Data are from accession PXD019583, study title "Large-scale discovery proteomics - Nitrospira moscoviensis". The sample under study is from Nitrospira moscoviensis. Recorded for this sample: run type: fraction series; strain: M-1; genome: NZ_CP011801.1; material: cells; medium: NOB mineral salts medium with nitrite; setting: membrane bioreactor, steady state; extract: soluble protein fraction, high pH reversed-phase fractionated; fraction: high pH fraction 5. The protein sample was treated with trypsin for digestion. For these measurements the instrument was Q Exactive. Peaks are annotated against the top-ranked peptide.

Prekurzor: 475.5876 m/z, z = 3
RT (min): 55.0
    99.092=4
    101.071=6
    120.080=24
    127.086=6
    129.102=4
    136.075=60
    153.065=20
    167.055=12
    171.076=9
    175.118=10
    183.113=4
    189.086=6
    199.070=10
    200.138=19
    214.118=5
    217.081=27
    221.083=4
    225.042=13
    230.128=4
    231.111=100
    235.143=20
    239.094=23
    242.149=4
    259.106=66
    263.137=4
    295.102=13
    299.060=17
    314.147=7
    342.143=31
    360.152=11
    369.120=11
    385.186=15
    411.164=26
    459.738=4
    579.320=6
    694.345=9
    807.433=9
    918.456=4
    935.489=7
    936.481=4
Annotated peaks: {"136.075": "immonium Y", "120.080": "immonium F", "235.143": "a2", "360.152": "b3-NH3", "175.118": "y1", "694.345": "y5", "807.433": "y6", "935.489": "y7", "579.320": "y4", "101.071": "immonium Q", "918.456": "y7-NH3", "263.137": "b2", "459.738": "y7-NH3++"}
Proposed peptide: YVNIQLDEFKR - 99%
PTMs: none; Monoisotopic mass: 1423.7460 Da; Precursor mass error: -3.5 ppm; Matched intensity: 27%; Cleavages seen: 6 of 10; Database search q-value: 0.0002; Protein: Isoleucine--tRNA ligase (ileS, A0A0K2G8W7); Observed mass: 1423.741 Da